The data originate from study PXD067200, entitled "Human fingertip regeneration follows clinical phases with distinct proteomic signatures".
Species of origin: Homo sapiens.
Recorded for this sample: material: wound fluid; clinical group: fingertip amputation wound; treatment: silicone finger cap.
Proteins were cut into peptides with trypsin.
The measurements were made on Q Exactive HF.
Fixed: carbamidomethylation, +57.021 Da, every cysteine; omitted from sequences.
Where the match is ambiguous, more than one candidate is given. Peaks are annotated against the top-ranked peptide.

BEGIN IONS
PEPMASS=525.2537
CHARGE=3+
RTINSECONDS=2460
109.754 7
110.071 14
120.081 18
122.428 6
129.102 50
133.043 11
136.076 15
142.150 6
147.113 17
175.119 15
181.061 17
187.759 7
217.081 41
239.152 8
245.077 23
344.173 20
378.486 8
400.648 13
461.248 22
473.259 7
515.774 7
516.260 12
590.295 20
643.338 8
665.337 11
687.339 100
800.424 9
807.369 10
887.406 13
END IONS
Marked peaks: 175.119: y(1), 217.081: a(2), 245.077: b(2), 344.173: y(6) 2+, 461.248: y(4), 590.295: y(5), 665.337: y(12) 2+, 687.339: y(6), 800.424: y(7), 887.406: b(8)
Peptide: DEGSEQKIPEATNR
Confidence: 0.90
Next best: nothing close
Modified residues: none
Formula: C63H104N20O27
Calculated monoisotopic mass: 1572.7380 Da
Error: +0.8 ppm
From protein: Antithrombin-III (SERPINC1, P01008)
Taxon: Homo sapiens
Observed mass: 1572.739 Da